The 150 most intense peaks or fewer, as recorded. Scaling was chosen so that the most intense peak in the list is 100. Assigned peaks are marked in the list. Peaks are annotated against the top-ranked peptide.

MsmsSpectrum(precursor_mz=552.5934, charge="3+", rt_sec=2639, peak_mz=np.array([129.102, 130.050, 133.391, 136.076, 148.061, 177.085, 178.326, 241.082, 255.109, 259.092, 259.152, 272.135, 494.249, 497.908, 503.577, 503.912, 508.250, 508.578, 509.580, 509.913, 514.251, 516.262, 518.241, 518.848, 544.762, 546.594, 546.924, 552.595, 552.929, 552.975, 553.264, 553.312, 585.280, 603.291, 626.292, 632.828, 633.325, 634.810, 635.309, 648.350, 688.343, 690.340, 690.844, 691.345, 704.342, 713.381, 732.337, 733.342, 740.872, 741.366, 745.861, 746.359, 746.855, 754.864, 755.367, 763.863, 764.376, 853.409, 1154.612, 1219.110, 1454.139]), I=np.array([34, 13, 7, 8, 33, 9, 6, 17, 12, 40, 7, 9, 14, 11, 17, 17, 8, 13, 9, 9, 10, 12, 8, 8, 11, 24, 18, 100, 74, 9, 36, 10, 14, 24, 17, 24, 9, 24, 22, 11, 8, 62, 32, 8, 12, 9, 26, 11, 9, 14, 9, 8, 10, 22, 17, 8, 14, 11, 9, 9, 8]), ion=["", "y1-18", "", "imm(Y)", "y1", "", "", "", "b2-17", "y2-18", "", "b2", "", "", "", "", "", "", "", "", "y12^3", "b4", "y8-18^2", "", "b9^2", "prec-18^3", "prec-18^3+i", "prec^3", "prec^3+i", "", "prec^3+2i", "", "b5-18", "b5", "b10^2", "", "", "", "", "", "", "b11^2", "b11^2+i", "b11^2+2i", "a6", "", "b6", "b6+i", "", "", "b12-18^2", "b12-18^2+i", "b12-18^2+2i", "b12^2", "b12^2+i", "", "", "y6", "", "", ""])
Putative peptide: DRMLSEAERYKEE
Probability: 99%
Modified residues: none
Explained intensity: 64%
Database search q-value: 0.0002
Observed mass: 1654.758 Da

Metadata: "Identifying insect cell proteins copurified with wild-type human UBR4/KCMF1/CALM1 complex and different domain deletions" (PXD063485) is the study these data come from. The biological material was derived from Trichoplusia ni. Experimental condition: strain: High Five cells; material: purified recombinant human UBR4/KCMF1/CALM1 complex with copurified insect proteins; extract: HisTrap affinity and size-exclusion purification. Digestion was done with Asp-N. Which instrument and fragmentation? Orbitrap Exploris 480 and HCD.